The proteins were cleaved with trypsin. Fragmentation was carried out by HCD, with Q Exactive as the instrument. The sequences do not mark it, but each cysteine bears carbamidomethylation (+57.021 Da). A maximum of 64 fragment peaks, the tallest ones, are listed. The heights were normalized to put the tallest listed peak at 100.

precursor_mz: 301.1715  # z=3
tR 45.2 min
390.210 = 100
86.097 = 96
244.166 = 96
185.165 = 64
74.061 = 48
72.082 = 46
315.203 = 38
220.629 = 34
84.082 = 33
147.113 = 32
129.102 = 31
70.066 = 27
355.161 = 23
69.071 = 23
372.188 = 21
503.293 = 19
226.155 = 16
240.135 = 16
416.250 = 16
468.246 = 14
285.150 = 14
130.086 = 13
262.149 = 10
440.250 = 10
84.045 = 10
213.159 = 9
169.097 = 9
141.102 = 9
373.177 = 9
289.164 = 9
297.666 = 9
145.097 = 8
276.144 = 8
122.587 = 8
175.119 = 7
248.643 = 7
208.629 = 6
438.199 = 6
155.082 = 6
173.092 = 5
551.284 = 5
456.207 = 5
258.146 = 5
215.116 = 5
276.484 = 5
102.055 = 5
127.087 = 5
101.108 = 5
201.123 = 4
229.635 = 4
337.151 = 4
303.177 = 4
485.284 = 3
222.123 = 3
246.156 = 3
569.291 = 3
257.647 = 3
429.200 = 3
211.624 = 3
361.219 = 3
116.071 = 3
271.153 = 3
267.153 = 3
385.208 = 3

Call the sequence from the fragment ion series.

The precursor ion (m/z 301.1715, charge 3+) has a neutral mass of 900.493 Da.

y ions, from the C-terminus, starting at water plus a proton (19.018):
y1 147.113: +128.095 = K
y2 244.166: +97.053 = P
y3 315.203: +71.037 = A
y4 416.250: +101.047 = T
Remainder from the last y ion to MH+: 485.25 = a gap that this step does not resolve

b series, N-terminal residue first, counted from a proton (1.007):
b2 258.146: +257.139 = a gap (could be E + K, or R + T, in either order)
b3 373.177: +115.031 = D

Between the cleavages of b 373.177 and y 416.250, by the precursor mass: 113.08 = L/I

Reading, N- to C-terminus: [257.139]DLTAPK (unresolved stretches are given as masses). Each L may be isoleucine.

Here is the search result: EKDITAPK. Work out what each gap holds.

The gap of 257.139 is EK, calculated 257.138.
Total: 900.492 Da calculated, 900.493 Da from the precursor.

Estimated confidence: near certain
Peak annotations: 147.113 y1, 74.061 y1^2, 244.166 y2, 122.587 y2^2, 315.203 y3, 416.250 y4, 208.629 y4^2, 258.146 b2, 373.177 b3, 129.102 y1-H2O, 130.086 y1-NH3, 226.155 y2-H2O, 240.135 b2-H2O, 355.161 b3-H2O, 468.246 b4-H2O, 569.291 b5-H2O, 285.150 b5-H2O^2, 102.055 a1, 141.102 int. AP-CO, 145.097 int. TA-CO, 155.082 int. TA-H2O, 169.097 int. AP, 173.092 int. TA, 70.066 Imm-P, 84.045 Imm-E-H2O, 84.082 Imm-K-NH3, 86.097 Imm-L/I, 101.108 Imm-K